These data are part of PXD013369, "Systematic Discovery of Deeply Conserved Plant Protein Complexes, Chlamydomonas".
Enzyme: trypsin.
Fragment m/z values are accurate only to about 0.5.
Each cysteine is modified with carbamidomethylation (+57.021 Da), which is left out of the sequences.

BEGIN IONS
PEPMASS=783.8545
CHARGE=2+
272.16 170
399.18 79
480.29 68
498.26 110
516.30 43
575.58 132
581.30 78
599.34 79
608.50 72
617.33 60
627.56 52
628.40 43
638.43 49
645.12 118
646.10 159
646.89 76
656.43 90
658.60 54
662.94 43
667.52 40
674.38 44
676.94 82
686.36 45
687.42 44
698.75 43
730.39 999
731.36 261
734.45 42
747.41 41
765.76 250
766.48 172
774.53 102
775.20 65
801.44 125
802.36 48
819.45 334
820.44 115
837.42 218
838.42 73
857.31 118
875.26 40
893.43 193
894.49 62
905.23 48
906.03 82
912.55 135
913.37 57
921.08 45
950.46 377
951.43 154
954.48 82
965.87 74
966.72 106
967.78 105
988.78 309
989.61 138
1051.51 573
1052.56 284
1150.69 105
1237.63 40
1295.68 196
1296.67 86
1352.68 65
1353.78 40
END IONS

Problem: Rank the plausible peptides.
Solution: TIDSVTGYPMDDPR (secure)

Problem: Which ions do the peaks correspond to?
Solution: 272.16 y2+ +PR, 730.39 y6+, 893.43 y7+ +Y, 950.46 y8+ +G, 1051.51 y9+ +T, 1150.69 y10+ +V, 1237.63 y11+ +S, 1352.68 y12+ +D, 676.94 y12++, 516.30 b5+, 617.33 b6+ +T, 674.38 b7+ +G, 837.42 b8+ +Y, 1295.68 b12+, 399.18 b4-H2O+, 498.26 b5-H2O+, 599.34 b6-H2O+, 656.43 b7-H2O+, 819.45 b8-H2O+, 731.36 y6+ M+1, 820.44 b8-H2O+ M+1, 838.42 b8+ M+1, 894.49 y7+ M+1, 951.43 y8+ M+1, 1052.56 y9+ M+1, 1296.67 b12+ M+1, 1353.78 y12+ M+1

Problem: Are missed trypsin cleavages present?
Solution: No site was missed.

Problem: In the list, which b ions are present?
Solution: b5, b6, b7, b8 and b12.

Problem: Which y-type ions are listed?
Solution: y2, y6, y7, y8, y9, y10, y11 and y12.